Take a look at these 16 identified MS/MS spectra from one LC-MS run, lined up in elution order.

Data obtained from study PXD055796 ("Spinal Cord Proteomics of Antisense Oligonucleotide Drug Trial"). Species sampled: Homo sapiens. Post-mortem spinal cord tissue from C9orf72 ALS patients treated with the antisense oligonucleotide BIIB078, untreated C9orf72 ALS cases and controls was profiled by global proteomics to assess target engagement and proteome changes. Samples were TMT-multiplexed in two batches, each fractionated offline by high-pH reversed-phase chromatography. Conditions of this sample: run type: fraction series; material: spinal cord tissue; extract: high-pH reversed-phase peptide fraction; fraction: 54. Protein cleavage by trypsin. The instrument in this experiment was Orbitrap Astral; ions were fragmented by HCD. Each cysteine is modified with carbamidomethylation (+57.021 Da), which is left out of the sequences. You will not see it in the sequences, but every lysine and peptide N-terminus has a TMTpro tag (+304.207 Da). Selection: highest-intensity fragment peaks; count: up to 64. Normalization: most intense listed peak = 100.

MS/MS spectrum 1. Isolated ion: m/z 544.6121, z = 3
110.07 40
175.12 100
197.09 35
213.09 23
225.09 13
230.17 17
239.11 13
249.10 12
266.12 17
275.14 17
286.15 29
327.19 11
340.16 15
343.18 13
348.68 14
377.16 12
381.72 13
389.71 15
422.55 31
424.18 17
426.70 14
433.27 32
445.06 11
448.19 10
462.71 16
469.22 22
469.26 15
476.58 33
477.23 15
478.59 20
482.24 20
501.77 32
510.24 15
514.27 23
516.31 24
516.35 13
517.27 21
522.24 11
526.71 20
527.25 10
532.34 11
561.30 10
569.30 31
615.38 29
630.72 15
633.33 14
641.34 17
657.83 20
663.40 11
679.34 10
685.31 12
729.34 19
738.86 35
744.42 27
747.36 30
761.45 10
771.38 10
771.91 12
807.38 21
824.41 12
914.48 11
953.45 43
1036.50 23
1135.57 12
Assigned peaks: 175.12 is y1 | 348.68 is y5(2+) | 824.41 is y6 | 953.45 is y7 | 477.23 is y7(2+) | 433.27 is b1 | 532.34 is b2 | 286.15 is y2-NH3 | 340.16 is y5-NH3(2+) | 807.38 is y6-NH3 | 615.38 is b3-CH4SO | 110.07 is imm. H
Peptide: QVM(+15.99)EQHQQQR - 0.99
Mods: oxidation on M3
Explained intensity: 28%
Backbone bonds with an ion: 6 of 9

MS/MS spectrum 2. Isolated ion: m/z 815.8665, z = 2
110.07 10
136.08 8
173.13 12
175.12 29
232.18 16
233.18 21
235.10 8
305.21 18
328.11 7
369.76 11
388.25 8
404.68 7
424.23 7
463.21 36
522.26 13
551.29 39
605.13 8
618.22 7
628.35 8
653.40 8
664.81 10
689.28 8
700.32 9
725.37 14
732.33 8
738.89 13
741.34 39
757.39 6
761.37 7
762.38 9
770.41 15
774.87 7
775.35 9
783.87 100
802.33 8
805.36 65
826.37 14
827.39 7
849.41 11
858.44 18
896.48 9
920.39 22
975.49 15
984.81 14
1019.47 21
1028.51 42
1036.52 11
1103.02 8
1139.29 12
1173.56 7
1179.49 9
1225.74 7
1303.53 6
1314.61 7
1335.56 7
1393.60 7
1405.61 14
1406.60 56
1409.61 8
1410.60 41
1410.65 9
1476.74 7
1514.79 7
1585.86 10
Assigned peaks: 175.12 is y1 | 463.21 is y3 | 805.36 is y6 | 920.39 is y7 | 1019.47 is y8 | 1179.49 is y9 | 826.37 is b4 | 689.28 is y5-NH3 | 762.38 is b4-CH4SO | 975.49 is b6-CH4SO | 783.87 is parent-CH4SO(2+) | 305.21 is intact tag
Peptide: M(+15.99)CVDVNECQR - 0.99
Mods: oxidation on M1
Explained intensity: 34%
Backbone bonds with an ion: 6 of 9

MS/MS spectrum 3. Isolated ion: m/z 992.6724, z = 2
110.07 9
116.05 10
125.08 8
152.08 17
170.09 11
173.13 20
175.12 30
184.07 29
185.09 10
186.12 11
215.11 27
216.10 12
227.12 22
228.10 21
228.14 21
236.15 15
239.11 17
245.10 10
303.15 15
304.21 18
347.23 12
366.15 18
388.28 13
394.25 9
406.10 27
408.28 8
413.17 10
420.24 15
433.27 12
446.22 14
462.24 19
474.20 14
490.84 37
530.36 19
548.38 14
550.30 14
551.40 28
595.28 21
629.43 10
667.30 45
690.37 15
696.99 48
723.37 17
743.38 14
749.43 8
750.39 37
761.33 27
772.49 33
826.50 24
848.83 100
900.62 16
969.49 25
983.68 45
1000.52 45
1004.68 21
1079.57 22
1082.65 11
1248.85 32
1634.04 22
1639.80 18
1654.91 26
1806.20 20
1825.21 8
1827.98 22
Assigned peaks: 548.38 is y2 | 1004.68 is b4 | 530.36 is y2-H2O | 983.68 is parent-H2O(2+)
Peptide: AKPVKPK - 0.85
Mods: only the fixed ones
Explained intensity: 7%
Backbone bonds with an ion: 2 of 6

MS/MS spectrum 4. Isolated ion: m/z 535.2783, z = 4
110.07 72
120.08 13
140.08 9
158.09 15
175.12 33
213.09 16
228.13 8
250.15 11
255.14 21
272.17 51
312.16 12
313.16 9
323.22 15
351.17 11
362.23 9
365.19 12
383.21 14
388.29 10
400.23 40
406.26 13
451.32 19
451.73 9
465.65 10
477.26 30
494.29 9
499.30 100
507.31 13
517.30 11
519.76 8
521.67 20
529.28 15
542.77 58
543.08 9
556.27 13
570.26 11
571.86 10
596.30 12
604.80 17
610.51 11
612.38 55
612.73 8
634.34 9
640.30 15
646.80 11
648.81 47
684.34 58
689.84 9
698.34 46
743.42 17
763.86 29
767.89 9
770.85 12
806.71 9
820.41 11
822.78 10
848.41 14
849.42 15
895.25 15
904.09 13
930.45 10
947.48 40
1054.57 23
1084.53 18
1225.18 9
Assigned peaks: 175.12 is y1 | 272.17 is y2 | 400.23 is y3 | 499.30 is y4 | 250.15 is y4(2+) | 612.38 is y5 | 743.42 is y6 | 1054.57 is y9 | 362.23 is b1 | 477.26 is b2 | 848.41 is b5 | 947.48 is b6 | 1084.53 is b7 | 542.77 is b7(2+) | 648.81 is b9(2+) | 698.34 is b10(2+) | 763.86 is b11(2+) | 820.41 is b12(2+) | 158.09 is y1-NH3 | 255.14 is y2-NH3 | 930.45 is b6-NH3 | 213.09 is int PD | 228.13 is int VQ | 312.16 is int PDV | 556.27 is int PDVML | 110.07 is imm. H | 849.42 is b5 M+1
Peptide: GDQENVHPDVMLVQPR - 0.99
Mods: only the fixed ones
Explained intensity: 63%
Backbone bonds with an ion: 12 of 15

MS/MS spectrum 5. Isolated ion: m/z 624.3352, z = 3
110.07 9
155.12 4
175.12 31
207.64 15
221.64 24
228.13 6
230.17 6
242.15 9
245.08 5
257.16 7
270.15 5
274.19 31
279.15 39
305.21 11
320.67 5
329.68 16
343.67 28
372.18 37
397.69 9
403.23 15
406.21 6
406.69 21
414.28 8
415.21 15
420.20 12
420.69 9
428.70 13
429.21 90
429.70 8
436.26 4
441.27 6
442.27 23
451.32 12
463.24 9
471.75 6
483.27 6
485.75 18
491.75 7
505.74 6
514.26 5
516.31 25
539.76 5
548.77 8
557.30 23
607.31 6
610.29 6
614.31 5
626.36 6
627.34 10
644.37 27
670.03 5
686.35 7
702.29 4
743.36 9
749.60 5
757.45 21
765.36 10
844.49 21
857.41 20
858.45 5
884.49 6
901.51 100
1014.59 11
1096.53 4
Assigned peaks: 175.12 is y1 | 274.19 is y2 | 403.23 is y3 | 516.31 is y4 | 644.37 is y5 | 757.45 is y6 | 844.49 is y7 | 901.51 is y8 | 1014.59 is y9 | 442.27 is b1 | 221.64 is b1(2+) | 557.30 is b2 | 279.15 is b2(2+) | 686.35 is b3 | 343.67 is b3(2+) | 743.36 is b4 | 372.18 is b4(2+) | 857.41 is b5 | 429.21 is b5(2+) | 485.75 is b6(2+) | 514.26 is b7(2+) | 614.31 is b9(2+) | 257.16 is y2-NH3 | 626.36 is y5-H2O | 627.34 is y5-NH3 | 884.49 is y8-NH3 | 270.15 is b2-H2O(2+) | 420.20 is b5-H2O(2+) | 420.69 is b5-NH3(2+) | 505.74 is b7-NH3(2+) | 1096.53 is b8-H2O | 548.77 is b8-H2O(2+) | 414.28 is a1 | 228.13 is int NL | 242.15 is int LQ | 245.08 is int DE | 110.07 is imm. H | 305.21 is intact tag
Peptide: HDEGNLGSLQLEVR - 0.99
Mods: only the fixed ones
Explained intensity: 77%
Backbone bonds with an ion: 13 of 13

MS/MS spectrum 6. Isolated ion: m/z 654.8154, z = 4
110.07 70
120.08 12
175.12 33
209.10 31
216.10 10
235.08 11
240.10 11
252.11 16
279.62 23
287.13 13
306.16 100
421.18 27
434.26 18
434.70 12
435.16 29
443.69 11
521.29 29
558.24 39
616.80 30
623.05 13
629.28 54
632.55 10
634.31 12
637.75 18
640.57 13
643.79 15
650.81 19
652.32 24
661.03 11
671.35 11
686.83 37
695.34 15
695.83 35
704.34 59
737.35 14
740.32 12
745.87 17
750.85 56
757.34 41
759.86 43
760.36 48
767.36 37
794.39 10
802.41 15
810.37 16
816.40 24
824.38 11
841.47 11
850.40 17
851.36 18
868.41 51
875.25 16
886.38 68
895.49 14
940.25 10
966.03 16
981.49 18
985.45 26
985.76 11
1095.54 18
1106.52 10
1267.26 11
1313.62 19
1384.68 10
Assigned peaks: 175.12 is y1 | 306.16 is y2 | 421.18 is y3 | 558.24 is y4 | 279.62 is y4(2+) | 629.28 is y5 | 757.34 is y6 | 886.38 is y7 | 443.69 is y7(2+) | 985.45 is y8 | 1313.62 is y11 | 1384.68 is y12 | 434.26 is b1 | 521.29 is b2 | 652.32 is b3 | 767.36 is b4 | 868.41 is b5 | 981.49 is b6 | 1095.54 is b7 | 616.80 is b8(2+) | 695.83 is b10(2+) | 759.86 is b11(2+) | 816.40 is b12(2+) | 740.32 is y6-NH3 | 634.31 is b3-H2O | 850.40 is b5-H2O | 643.79 is b9-NH3(2+) | 686.83 is b10-H2O(2+) | 750.85 is b11-H2O(2+) | 209.10 is int HA | 216.10 is int SQ | 252.11 is int NH | 287.13 is int ASQ | 110.07 is imm. H | 760.36 is b11(2+) M+1
Peptide: ESMDTINHASQLVEQAHDMR - 0.99
Mods: only the fixed ones
Explained intensity: 72%
Backbone bonds with an ion: 19 of 19

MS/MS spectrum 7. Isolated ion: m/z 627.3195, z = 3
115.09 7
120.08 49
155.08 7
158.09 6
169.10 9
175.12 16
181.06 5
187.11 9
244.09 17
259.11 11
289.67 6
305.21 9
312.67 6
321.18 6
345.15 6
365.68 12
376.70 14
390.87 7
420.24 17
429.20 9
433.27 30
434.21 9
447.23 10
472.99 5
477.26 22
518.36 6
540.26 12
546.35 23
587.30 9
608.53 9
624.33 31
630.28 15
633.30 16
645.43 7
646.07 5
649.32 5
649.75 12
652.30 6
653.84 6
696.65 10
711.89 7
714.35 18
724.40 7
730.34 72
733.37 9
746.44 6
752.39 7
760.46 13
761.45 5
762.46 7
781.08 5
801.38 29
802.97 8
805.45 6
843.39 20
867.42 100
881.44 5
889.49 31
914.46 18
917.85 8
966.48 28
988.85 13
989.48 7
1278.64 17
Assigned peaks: 175.12 is y1 | 447.23 is y5 | 633.30 is y7 | 730.34 is y8 | 365.68 is y8(2+) | 801.38 is y9 | 914.46 is y10 | 420.24 is b1 | 477.26 is b2 | 624.33 is b3 | 752.39 is b4 | 867.42 is b5 | 966.48 is b6 | 158.09 is y1-NH3 | 724.40 is a4 | 155.08 is int PG | 169.10 is int AP | 244.09 is int QD | 120.08 is imm. F | 305.21 is intact tag
Peptide: DGFQDVLAPGEGSAGR - 0.99
Mods: only the fixed ones
Explained intensity: 52%
Backbone bonds with an ion: 11 of 15

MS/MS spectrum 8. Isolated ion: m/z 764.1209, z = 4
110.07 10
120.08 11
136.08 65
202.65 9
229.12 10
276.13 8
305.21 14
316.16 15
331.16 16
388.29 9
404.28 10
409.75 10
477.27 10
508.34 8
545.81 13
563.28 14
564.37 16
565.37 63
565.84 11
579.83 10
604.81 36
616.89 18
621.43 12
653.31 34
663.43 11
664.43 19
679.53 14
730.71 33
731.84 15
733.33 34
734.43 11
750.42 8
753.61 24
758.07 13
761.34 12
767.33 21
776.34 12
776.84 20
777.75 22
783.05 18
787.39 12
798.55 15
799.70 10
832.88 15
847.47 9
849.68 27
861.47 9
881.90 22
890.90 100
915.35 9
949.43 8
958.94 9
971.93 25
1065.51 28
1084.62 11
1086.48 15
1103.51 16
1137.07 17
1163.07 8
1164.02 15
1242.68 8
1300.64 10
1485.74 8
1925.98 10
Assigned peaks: 565.37 is y2 | 664.43 is y3 | 861.47 is b5 | 653.31 is b9(2+) | 733.33 is b10(2+) | 776.84 is b11(2+) | 890.90 is b13(2+) | 1086.48 is b16(2+) | 881.90 is b13-H2O(2+) | 136.08 is imm. Y | 305.21 is intact tag
Peptide: LRGDDEEGECSIDYVEM(+15.99)AVNK - 0.90
Mods: oxidation on M17
Explained intensity: 35%
Backbone bonds with an ion: 8 of 20

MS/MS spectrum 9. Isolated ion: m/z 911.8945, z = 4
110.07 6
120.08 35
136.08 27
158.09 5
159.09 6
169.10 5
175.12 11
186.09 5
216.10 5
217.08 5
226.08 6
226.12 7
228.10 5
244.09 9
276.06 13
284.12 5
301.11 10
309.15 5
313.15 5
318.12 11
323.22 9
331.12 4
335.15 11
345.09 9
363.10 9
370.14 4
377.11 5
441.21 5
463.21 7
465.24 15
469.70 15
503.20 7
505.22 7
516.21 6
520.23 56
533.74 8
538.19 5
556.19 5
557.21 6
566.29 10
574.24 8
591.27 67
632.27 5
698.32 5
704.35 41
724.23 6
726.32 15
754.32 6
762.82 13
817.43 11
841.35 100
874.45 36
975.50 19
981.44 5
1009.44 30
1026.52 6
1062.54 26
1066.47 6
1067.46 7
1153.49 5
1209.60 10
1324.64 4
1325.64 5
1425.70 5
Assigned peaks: 175.12 is y1 | 335.15 is y2 | 463.21 is y3 | 520.23 is y4 | 591.27 is y5 | 704.35 is y6 | 817.43 is y7 | 874.45 is y8 | 975.50 is y9 | 1062.54 is y10 | 1209.60 is y11 | 1324.64 is y12 | 465.24 is b1 | 566.29 is b2 | 726.32 is b3 | 841.35 is b4 | 1009.44 is b6 | 1066.47 is b7 | 1153.49 is b8 | 158.09 is y1-NH3 | 318.12 is y2-NH3 | 503.20 is y4-NH3 | 574.24 is y5-NH3 | 698.32 is a3 | 981.44 is a6 | 169.10 is int PA | 186.09 is int GQ | 216.10 is int SQ | 217.08 is int TD | 226.08 is int NE-H2O | 226.12 is int PAG | 244.09 is int NE | 276.06 is int CD | 284.12 is int DPA | 301.11 is int NEG | 313.15 is int PAGS | 345.09 is int CDS-H2O | 363.10 is int CDS | 377.11 is int TCD | 441.21 is int PAGSQ | 120.08 is imm. F | 136.08 is imm. Y | 1325.64 is y12 M+1
Peptide: CTCDPAGSQNEGICDSYTDFSTGLIAGQCR - 0.99
Mods: only the fixed ones
Explained intensity: 83%
Backbone bonds with an ion: 19 of 29

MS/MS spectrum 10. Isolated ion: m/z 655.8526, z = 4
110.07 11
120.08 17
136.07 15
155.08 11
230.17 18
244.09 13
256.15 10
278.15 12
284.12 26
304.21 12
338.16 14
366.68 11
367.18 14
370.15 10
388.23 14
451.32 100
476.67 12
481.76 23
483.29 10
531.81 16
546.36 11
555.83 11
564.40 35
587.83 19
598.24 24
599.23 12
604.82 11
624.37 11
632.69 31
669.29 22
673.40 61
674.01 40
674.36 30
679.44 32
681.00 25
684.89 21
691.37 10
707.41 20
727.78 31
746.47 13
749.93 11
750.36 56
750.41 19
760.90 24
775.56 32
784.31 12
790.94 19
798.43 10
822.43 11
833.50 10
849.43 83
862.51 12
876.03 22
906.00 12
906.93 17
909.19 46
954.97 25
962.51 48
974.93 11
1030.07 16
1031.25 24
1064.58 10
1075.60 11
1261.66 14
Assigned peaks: 451.32 is y1 | 564.40 is y2 | 679.44 is y3 | 1064.58 is y7 | 674.36 is y10(2+) | 750.36 is b5 | 849.43 is b6 | 962.51 is b7 | 1075.60 is b8 | 284.12 is int PGE | 598.24 is int PGEAQD
Peptide: GDDTGVLLPTPGEAQDADLK - 0.90
Mods: only the fixed ones
Explained intensity: 33%
Backbone bonds with an ion: 9 of 19

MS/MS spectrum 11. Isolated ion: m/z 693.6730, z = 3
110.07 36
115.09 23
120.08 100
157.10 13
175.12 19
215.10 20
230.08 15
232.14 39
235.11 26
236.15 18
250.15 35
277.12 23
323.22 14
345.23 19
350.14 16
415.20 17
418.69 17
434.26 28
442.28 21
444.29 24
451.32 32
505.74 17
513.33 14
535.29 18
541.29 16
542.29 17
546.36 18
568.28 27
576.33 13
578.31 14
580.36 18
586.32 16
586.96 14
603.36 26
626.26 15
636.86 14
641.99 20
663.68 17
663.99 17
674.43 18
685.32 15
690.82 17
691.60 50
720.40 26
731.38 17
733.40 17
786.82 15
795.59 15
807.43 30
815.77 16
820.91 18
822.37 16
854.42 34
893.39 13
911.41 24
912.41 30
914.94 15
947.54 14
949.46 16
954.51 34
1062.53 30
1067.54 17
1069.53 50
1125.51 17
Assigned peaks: 175.12 is y1 | 232.14 is y2 | 345.23 is y3 | 444.29 is y4 | 720.40 is y6 | 807.43 is y7 | 954.51 is y8 | 1069.53 is y9 | 434.26 is b1 | 911.41 is b6 | 1125.51 is b8 | 690.82 is y13-NH3(2+) | 893.39 is b6-H2O | 230.08 is int DGG | 350.14 is int DFS | 120.08 is imm. F
Peptide: EM(+15.99)TDGGVDFSFEVIGR - 0.99
Mods: oxidation on M2
Explained intensity: 33%
Backbone bonds with an ion: 10 of 15

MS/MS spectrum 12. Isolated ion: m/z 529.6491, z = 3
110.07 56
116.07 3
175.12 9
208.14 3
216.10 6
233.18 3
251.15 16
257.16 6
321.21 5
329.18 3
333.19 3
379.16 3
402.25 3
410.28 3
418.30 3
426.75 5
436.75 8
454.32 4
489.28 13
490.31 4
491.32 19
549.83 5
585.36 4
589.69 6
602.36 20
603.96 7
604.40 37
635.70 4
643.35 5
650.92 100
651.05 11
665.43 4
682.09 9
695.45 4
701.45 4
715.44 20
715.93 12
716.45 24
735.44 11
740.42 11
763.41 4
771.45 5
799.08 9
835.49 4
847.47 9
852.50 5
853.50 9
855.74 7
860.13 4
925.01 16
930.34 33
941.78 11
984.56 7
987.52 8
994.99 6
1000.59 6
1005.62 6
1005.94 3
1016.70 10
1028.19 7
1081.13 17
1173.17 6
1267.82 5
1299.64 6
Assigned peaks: 175.12 is y1 | 402.25 is y3 | 489.28 is y4 | 602.36 is y5 | 715.44 is y6 | 852.50 is y7 | 426.75 is y7(2+) | 491.32 is b2 | 604.40 is b3 | 735.44 is b4 | 436.75 is b5(2+) | 549.83 is b7(2+) | 257.16 is y2-NH3 | 329.18 is int LSQ | 110.07 is imm. H
Peptide: SVIMHLLSQVR - 0.99
Mods: only the fixed ones
Explained intensity: 32%
Backbone bonds with an ion: 8 of 10

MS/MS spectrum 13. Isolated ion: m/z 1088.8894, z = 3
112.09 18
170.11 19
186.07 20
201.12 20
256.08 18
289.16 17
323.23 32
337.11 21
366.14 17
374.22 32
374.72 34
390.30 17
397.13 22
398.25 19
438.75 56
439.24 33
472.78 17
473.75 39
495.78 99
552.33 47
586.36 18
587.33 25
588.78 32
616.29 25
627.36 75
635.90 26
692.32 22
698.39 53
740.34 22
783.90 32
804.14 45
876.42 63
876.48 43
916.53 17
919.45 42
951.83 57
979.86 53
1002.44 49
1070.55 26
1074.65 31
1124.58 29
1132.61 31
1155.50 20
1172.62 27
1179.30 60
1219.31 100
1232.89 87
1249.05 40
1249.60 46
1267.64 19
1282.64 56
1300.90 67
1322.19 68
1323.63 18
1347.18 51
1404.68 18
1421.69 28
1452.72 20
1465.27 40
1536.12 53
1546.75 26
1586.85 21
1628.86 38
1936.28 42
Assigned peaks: 289.16 is y2 | 627.36 is y5 | 698.39 is y6 | 1070.55 is y10 | 1282.64 is y12 | 1546.75 is y14 | 1323.63 is y24(2+) | 876.48 is b5 | 112.09 is imm. R-NH3
Peptide: VSQQELLSVDESVYTPDSDVAAPQINR - 0.90
Mods: only the fixed ones
Explained intensity: 14%
Backbone bonds with an ion: 8 of 26

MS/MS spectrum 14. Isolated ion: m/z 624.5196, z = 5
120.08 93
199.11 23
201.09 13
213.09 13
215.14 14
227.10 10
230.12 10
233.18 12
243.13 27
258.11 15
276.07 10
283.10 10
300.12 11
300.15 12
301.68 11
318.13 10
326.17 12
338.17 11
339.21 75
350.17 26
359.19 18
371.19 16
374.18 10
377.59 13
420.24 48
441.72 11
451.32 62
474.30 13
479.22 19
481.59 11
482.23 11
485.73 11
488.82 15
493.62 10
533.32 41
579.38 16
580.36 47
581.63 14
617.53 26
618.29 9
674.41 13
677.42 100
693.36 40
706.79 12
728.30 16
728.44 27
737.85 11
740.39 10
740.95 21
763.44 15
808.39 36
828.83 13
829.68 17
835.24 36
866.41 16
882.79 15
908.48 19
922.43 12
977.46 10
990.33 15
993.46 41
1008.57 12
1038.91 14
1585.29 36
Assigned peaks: 451.32 is y1 | 580.36 is y2 | 677.42 is y3 | 339.21 is y3(2+) | 420.24 is b1 | 533.32 is b2 | 693.36 is b3 | 808.39 is b4 | 993.46 is b6 | 1008.57 is y6-H2O | 199.11 is int TP | 201.09 is int AE | 215.14 is int IT | 227.10 is int PE | 243.13 is int LE | 258.11 is int EGA | 276.07 is int CD | 300.12 is int STE-H2O | 300.15 is int LEG | 318.13 is int STE | 350.17 is int TFT | 359.19 is int IGST | 371.19 is int QLE | 120.08 is imm. F
Peptide: DLCDGQLEGAEIGSTEITFTPEK - 0.90
Mods: only the fixed ones
Explained intensity: 57%
Backbone bonds with an ion: 8 of 22

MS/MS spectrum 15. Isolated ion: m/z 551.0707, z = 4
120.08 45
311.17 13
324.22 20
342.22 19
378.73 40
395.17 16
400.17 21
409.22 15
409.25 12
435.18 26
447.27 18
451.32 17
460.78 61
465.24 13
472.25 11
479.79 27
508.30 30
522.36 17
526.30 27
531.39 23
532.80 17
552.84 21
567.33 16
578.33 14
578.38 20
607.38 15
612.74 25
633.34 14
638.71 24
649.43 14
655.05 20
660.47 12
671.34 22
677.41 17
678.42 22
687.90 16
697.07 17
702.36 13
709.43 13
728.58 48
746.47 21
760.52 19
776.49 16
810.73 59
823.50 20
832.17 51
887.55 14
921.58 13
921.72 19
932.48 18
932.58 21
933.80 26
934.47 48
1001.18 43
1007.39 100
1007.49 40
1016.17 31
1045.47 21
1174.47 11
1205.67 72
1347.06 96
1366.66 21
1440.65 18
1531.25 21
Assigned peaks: 451.32 is y1 | 823.50 is y4 | 460.78 is y5(2+) | 526.30 is y6(2+) | 531.39 is b2 | 746.47 is b4 | 709.43 is y3-NH3 | 567.33 is y7-NH3(2+) | 120.08 is imm. F
Peptide: ILTNFTGVMPPQFK - 0.90
Mods: only the fixed ones
Explained intensity: 15%
Backbone bonds with an ion: 6 of 13

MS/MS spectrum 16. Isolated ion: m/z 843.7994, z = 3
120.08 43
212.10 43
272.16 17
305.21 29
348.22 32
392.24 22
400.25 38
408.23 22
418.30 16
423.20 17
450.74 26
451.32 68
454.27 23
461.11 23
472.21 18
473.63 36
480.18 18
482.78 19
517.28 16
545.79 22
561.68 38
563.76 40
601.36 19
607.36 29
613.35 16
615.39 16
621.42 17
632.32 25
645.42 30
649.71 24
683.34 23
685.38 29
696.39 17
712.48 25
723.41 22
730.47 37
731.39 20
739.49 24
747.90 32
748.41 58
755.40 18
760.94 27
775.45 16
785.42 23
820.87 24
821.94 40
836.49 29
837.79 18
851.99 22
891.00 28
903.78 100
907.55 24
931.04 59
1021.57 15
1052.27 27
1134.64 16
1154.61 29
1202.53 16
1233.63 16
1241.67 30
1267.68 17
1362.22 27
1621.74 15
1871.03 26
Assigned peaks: 451.32 is y1 | 348.22 is y3(2+) | 392.24 is b1 | 836.49 is b5 | 1021.57 is b8 | 1134.64 is b9 | 837.79 is parent-H2O(3+) | 120.08 is imm. F | 305.21 is intact tag
Peptide: SMISLAGGLPNPNMFPFK - 0.90
Mods: only the fixed ones
Explained intensity: 16%
Backbone bonds with an ion: 6 of 17